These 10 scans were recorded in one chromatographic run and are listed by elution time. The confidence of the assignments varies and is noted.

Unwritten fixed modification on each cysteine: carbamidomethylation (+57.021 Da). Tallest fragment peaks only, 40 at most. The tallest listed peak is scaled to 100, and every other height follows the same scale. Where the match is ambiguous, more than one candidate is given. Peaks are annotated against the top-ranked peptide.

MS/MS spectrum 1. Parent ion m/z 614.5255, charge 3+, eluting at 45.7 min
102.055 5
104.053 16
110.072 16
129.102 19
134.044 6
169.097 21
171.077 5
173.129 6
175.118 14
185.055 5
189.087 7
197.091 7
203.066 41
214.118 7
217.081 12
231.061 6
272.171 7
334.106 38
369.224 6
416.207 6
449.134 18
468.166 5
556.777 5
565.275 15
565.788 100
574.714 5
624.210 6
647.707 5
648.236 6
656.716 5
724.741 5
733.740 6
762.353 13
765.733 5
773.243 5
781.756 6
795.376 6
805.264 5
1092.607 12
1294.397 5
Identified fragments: 102.055 (imm. E), 104.053 (imm. M), 110.072 (imm. H), 134.044 (y1), 197.091 (b2-17), 203.066 (y2-98), 214.118 (b2), 334.106 (y3-98), 449.134 (y4-98), 574.714 (b10^2+), 648.236 (b11^2+), 765.733 (y13-98^2+)
Peptide: VNGDDHHEEDM[Oxidation]DMS[Phospho]D 90%
Modifications: oxidation on M11 and phosphorylation on S14; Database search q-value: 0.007; Protein match: Serine/arginine-rich splicing factor 11 (SRSF11, Q05519); Precursor neutral mass: 1840.555 Da

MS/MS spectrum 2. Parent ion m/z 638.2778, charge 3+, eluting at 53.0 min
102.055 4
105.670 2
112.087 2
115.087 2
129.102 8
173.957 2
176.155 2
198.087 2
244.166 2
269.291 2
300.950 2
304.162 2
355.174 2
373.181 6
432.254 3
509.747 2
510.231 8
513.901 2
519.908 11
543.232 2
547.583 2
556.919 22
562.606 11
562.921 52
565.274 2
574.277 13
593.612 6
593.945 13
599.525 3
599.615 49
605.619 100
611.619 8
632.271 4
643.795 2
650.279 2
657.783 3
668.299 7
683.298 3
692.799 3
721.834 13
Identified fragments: 102.055 (a1), 112.087 (imm. R-17), 129.102 (y1-18), 355.174 (b3-18), 373.181 (b3), 432.254 (y3), 509.747 (y7^2+), 565.274 (y8-18^2+), 574.277 (y8^2+), 605.619 (precursor-98^3+), 632.271 (precursor-18^3+), 668.299 (b6-98), 721.834 (y11-98^2+)
Peptide: ESRPS[Phospho]EEREWDREK 90%
Modifications: phosphorylation on S5; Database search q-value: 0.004; Protein match: Eukaryotic translation initiation factor 3 subunit A (EIF3A, Q14152); Precursor neutral mass: 1911.812 Da

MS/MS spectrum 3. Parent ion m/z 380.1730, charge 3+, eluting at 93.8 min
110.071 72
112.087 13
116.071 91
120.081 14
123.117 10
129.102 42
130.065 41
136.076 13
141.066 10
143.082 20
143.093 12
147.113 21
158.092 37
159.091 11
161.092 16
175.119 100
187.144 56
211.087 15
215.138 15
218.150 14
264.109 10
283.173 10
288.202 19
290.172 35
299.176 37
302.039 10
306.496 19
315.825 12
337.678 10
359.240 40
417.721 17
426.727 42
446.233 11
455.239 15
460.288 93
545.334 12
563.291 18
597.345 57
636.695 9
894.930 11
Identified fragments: 110.071 (imm. H), 112.087 (imm. R-17), 158.092 (y1-17), 159.091 (imm. W), 161.092 (a2), 175.119 (y1), 288.202 (y2), 290.172 (y5-18^2+), 299.176 (y5^2+), 359.240 (y3), 426.727 (y7-98^2+), 460.288 (y4), 597.345 (y5)
Peptide: STS[Phospho]WHTALR 90%
Modifications: phosphorylation on S3; Protein match: Triple functional domain protein (TRIO, O75962); Precursor neutral mass: 1137.497 Da

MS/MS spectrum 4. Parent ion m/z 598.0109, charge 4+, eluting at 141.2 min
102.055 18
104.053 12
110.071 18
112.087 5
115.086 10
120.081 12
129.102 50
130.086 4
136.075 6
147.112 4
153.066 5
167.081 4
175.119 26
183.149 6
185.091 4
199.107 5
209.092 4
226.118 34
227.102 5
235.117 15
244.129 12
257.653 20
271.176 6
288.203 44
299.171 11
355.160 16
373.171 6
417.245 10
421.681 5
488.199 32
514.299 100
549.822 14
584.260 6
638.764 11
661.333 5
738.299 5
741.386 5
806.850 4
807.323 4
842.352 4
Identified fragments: 102.055 (imm. E), 104.053 (imm. M), 110.071 (imm. H), 112.087 (imm. R-17), 167.081 (int(SP-18)), 175.119 (y1), 185.091 (int(SP)), 226.118 (b2-18), 227.102 (b2-17), 235.117 (int(PH)), 244.129 (b2), 257.653 (y4^2+), 271.176 (y2-17), 288.203 (y2), 355.160 (b3-18), 373.171 (b3), 417.245 (y3), 421.681 (b7^2+), 488.199 (b4), 514.299 (y4), 638.764 (b11-18^2+), 661.333 (y5), 842.352 (b7)
Peptide: DKEDPQEMPHSPLGS[Phospho]M[Oxidation]PEIR 55%; alternatively DKEDPQEM[Oxidation]PHS[Phospho]PLGSMPEIR 25%; alternatively DKEDPQEM[Oxidation]PHSPLGS[Phospho]MPEIR 10%
Positional isomers that this scan does not fully resolve.
Protein match: Sp110 nuclear body protein (SP110, Q9HB58); Precursor neutral mass: 2388.014 Da

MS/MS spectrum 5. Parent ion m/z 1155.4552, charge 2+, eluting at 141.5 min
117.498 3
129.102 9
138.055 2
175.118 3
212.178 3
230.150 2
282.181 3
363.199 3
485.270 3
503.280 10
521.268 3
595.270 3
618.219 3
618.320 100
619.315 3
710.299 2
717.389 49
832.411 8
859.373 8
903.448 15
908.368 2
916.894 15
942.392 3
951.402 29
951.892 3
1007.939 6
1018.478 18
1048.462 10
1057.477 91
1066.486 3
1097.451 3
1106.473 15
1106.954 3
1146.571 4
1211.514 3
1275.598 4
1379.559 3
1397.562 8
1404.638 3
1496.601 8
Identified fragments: 175.118 (y1), 282.181 (b3-98), 363.199 (y3), 521.268 (y5), 618.320 (y6), 717.389 (y7), 832.411 (y8), 859.373 (y16-98^2+), 903.448 (y9), 908.368 (y16^2+), 916.894 (y17-98^2+), 1018.478 (y10), 1106.473 (precursor-98^2+), 1146.571 (y11), 1275.598 (y12), 1404.638 (y13)
Peptide: VLS[Phospho]DS[Phospho]EDEEKDADVPGTSTR 99%
Modifications: phosphorylation on S3 and phosphorylation on S5; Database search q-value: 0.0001; Protein match: PH-interacting protein (PHIP, Q8WWQ0); Precursor neutral mass: 2308.896 Da

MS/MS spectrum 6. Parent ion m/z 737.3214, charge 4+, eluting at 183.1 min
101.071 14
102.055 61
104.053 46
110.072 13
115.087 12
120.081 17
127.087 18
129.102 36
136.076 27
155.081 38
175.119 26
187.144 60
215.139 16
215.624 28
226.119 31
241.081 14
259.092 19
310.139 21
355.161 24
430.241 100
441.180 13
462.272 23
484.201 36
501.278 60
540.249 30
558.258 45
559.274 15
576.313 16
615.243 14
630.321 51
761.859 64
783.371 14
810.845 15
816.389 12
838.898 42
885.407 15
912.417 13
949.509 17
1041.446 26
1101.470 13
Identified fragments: 101.071 (imm. Q), 102.055 (imm. E), 104.053 (imm. M), 127.087 (int(PG-28)), 155.081 (int(PG)), 175.119 (y1), 215.624 (y4^2+), 226.119 (int(PQ)), 241.081 (int(EE-18)), 259.092 (int(EE)), 355.161 (int(PQE)), 430.241 (y4), 441.180 (b4-18), 462.272 (int(PGPPL)), 484.201 (int(PQEE)), 501.278 (y5), 540.249 (b5-18), 558.258 (b5), 576.313 (int(PGPPLN)), 615.243 (int(PQEEM)), 630.321 (y6), 761.859 (y15-98^2+), 783.371 (b7), 810.845 (y15^2+), 816.389 (y8), 838.898 (y17-98^2+), 885.407 (y9-98), 912.417 (b8), 1041.446 (b9), 1101.470 (y11-98)
Peptide: MPETVPQEEMPGPPLNSES[Phospho]GEEAPTGR 95%
Modifications: phosphorylation on S19; Protein match: DNA-directed RNA polymerase I subunit RPA34 (POLR1G, O15446); Precursor neutral mass: 2945.256 Da

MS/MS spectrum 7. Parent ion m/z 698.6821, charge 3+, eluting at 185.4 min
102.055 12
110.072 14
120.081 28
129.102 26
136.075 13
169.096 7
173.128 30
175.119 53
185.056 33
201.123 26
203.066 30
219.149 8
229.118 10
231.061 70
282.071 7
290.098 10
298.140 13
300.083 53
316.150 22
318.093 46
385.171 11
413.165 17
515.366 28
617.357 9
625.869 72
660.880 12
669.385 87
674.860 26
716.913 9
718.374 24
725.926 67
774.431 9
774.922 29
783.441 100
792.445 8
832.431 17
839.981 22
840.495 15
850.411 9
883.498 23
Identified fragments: 173.128 (int(SL-28)), 175.119 (y1), 201.123 (int(SL)), 203.066 (a2), 229.118 (int(LD)), 231.061 (b2), 290.098 (a3), 298.140 (int(DSL-18)), 300.083 (b3-18), 316.150 (int(DSL)), 318.093 (b3), 413.165 (b4-18), 515.366 (y4), 625.869 (y11-98^2+), 669.385 (y12-98^2+), 674.860 (y11^2+), 718.374 (y12^2+), 725.926 (y13-98^2+), 774.922 (y13^2+), 783.441 (y14-98^2+), 832.431 (y14^2+), 839.981 (y15-98^2+), 883.498 (y16-98^2+)
Peptide: DDSLDLSPQGRLS[Phospho]DVLKR 90%
Modifications: phosphorylation on S13; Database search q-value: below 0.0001; Protein match: E3 ubiquitin-protein ligase TRIP12 (TRIP12, Q14669); Precursor neutral mass: 2093.024 Da

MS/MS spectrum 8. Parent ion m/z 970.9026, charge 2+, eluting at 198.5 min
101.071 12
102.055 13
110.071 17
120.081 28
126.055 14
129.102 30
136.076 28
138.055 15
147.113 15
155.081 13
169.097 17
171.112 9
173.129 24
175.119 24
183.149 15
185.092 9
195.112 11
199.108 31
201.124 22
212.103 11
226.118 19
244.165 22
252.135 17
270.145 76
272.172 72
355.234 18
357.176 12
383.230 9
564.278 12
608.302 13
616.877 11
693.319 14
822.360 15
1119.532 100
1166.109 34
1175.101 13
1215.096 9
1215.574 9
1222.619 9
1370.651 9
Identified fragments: 102.055 (imm. E), 136.076 (imm. Y), 173.129 (a2), 175.119 (y1), 185.092 (int(PS)), 201.124 (b2), 270.145 (b3-98), 272.172 (y2), 357.176 (b4-98), 564.278 (y4), 608.302 (y10-17^2+), 693.319 (y5), 822.360 (y6), 1119.532 (y9), 1215.574 (y10-17)
Peptide: TVS[Phospho]SSS[Phospho]LPSLEEYEPR 35%; alternatively TVS[Phospho]SS[Phospho]SLPSLEEYEPR 25%; alternatively TVSS[Phospho]SS[Phospho]LPSLEEYEPR 15%; alternatively TVSSS[Phospho]S[Phospho]LPSLEEYEPR 10%; alternatively something unlisted 15%
Positional isomers that this scan does not fully resolve.
Protein match: Probable helicase with zinc finger domain (HELZ, P42694); Precursor neutral mass: 1939.791 Da

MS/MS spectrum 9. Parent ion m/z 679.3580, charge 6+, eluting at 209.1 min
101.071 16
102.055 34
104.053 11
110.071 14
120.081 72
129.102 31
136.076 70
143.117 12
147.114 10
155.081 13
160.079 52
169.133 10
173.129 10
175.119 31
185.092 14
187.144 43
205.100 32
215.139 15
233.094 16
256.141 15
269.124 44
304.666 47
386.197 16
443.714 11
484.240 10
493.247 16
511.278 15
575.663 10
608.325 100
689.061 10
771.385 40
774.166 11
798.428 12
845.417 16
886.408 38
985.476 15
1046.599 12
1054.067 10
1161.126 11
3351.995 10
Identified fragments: 101.071 (imm. Q), 102.055 (imm. E), 104.053 (imm. M), 110.071 (imm. H), 120.081 (imm. F), 136.076 (imm. Y), 155.081 (int(PG)), 175.119 (y1), 187.144 (int(TL-28)), 205.100 (a2), 215.139 (int(TL)), 233.094 (b2), 256.141 (y4^2+), 269.124 (int(PGN)), 304.666 (y5^2+), 386.197 (y6^2+), 443.714 (y7^2+), 484.240 (y8-18^2+), 493.247 (y8^2+), 511.278 (y4), 608.325 (y5), 771.385 (y6), 886.408 (y7), 985.476 (y8)
Peptide: MTPGNLGIVFGPTLLRPRPTEATVSLS[Phospho]SLVDYPHQAR 20%; alternatively MTPGNLGIVFGPTLLRPRPTEATVSLSS[Phospho]LVDYPHQAR 15%; alternatively MTPGNLGIVFGPTLLRPRPTEATVS[Phospho]LSSLVDYPHQAR 15%; alternatively something unlisted 50%
Positional isomers that this scan does not fully resolve.
Precursor neutral mass: 4070.104 Da

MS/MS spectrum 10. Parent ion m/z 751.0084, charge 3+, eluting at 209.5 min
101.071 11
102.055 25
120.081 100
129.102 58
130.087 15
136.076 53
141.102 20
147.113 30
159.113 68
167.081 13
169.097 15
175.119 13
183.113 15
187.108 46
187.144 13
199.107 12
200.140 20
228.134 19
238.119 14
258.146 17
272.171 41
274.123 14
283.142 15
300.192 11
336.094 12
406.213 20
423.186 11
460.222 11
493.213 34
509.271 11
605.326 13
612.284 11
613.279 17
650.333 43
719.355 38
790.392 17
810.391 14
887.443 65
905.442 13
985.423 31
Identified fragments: 101.071 (imm. Q), 120.081 (imm. F), 129.102 (y1-18), 130.087 (y1-17), 147.113 (y1), 159.113 (a2), 169.097 (b2-18), 187.108 (b2), 199.107 (int(PT)), 200.140 (int(IN-28)), 228.134 (int(IN)), 258.146 (y2-17), 274.123 (int(LC)), 300.192 (b3), 336.094 (int(PAS[Phospho])), 406.213 (y3), 460.222 (b4), 493.213 (y8^2+), 650.333 (y5), 719.355 (y6-98), 790.392 (y7-98), 887.443 (y8-98), 985.423 (y8)
Peptide: SVLCST[Phospho]PTINIPAS[Phospho]PFMQK 50%; alternatively SVLCSTPT[Phospho]INIPAS[Phospho]PFMQK 20%; alternatively SVLCS[Phospho]TPTINIPAS[Phospho]PFMQK 20%
Positional isomers that this scan does not fully resolve.
Protein match: Lymphokine-activated killer T-cell-originated protein kinase (PBK, Q96KB5); Precursor neutral mass: 2250.003 Da

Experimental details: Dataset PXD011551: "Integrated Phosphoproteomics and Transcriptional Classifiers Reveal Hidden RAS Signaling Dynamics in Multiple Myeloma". The biological material was derived from Homo sapiens. Cells lysed in guanidine HCl, trypsin digested, desalted on C18, phosphopeptides enriched by Fe3+-IMAC; nanoLC 3.5 h gradient on C18, Q Exactive Plus, data-dependent HCD, label-free. Sample conditions: health: multiple myeloma; strain: AMO-1; extract: phosphopeptide enrichment (Fe3+-IMAC). Digestion protease: trypsin. Recorded with HCD fragmentation (instrument: Q Exactive Plus).